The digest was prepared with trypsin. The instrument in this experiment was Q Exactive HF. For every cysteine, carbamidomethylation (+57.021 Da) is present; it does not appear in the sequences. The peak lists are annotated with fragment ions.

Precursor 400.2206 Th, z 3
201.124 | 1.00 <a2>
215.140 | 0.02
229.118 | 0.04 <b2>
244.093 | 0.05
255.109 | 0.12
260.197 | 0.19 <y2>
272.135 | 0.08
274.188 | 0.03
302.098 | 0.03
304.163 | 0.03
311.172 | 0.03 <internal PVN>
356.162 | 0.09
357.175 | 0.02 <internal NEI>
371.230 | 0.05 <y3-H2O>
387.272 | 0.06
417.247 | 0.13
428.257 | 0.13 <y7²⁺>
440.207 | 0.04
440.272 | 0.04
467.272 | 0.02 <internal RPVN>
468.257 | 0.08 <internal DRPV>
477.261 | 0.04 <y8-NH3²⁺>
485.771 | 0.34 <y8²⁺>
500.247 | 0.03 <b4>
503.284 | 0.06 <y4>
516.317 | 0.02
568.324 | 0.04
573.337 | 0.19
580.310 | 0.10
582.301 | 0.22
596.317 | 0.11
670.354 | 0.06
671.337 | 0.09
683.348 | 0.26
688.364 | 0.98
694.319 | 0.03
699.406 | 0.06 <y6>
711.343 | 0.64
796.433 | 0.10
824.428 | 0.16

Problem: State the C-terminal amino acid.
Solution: K, lysine.

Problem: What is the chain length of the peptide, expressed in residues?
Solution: Residue count: 10.

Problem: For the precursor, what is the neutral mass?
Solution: By the relation M = (m/z − 1.00728) × 3, M is 1197.640 Da.

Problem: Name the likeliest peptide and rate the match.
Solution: DIDRPVNEIK, 99%

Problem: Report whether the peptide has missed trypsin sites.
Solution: Zero.

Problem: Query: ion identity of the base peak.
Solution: m/z 201.124 is a2: the first 2 residues (DI), charge 1+, minus CO.

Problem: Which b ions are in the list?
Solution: b2 and b4.